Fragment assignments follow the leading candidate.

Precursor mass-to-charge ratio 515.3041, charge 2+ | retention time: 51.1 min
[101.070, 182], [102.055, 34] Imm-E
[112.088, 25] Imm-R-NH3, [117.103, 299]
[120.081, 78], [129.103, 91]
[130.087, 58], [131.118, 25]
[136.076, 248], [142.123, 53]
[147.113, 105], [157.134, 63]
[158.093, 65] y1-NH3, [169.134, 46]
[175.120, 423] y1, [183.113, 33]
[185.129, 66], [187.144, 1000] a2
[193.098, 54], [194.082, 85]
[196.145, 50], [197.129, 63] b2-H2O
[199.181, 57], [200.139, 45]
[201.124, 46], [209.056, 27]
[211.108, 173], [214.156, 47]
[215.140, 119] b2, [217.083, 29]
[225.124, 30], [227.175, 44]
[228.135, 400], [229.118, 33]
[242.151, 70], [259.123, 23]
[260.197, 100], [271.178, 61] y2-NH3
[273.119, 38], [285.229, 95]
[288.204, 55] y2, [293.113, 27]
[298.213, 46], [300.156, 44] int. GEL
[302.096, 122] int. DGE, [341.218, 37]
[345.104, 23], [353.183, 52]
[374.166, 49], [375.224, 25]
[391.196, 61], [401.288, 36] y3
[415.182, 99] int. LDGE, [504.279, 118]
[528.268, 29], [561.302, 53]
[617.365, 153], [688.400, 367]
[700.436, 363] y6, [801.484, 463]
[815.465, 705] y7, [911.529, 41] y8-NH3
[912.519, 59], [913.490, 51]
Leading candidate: TLDGELILR (50%) / TIDGELILR (50%)
Leucine and isoleucine cannot be told apart here.
Precursor neutral mass: 1028.594 Da
Apparently also in the isolation window: VQIALLTDR/2 at m/z 514.81, with b2 228.14, b3 341.22, y3 391.20, y4 504.28, y5 617.37, y6 688.40, y7 801.48

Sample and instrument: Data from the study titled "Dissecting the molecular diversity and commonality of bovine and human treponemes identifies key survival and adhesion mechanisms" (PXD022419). The sample: organism: Treponema sp. T19; material: cell pellet. For digestion, trypsin was used. Data were collected on Q Exactive.